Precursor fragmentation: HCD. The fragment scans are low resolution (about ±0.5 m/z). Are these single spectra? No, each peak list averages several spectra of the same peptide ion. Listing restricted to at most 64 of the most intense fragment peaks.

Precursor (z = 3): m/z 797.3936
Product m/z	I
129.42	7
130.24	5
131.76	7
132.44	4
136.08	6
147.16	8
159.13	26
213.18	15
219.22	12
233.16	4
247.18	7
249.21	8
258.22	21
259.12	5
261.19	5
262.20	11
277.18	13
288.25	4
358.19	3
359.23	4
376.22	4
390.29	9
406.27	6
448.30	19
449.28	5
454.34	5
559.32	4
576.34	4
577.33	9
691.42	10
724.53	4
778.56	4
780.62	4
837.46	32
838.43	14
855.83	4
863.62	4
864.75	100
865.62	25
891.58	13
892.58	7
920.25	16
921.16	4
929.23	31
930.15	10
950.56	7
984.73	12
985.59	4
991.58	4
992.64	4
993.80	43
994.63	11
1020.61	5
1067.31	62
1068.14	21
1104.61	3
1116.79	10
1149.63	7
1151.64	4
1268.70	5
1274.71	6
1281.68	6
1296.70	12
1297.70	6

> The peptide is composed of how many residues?
The peptide is 21 residues long.

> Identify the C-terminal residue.
K, lysine.

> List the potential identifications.
SAVFEEPAERPAGVLPYEWDK (0.99)

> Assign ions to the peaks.
147.16 (y1); 262.20 (y2); 131.76 (y2++); 448.30 (y3); 577.33 (y4); 837.46 (y6); 950.56 (y7); 1274.71 (y11); 780.62 (y13++); 864.75 (y15++); 929.23 (y16++); 993.80 (y17++); 1067.31 (y18++); 1116.79 (y19++); 258.22 (b3); 920.25 (y16-H2O++); 984.73 (y17-H2O++); 136.08 (imm(Y)); 449.28 (y3 13C); 838.43 (y6 13C)

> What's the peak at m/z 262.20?
The annotation at m/z 262.20 is y2, which stands for the last 2 residues (DK), charge 1+.

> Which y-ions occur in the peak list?
y1, y2, y3, y4, y6, y7, y11, y13, y15, y16, y17, y18 and y19.

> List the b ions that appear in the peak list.
b3.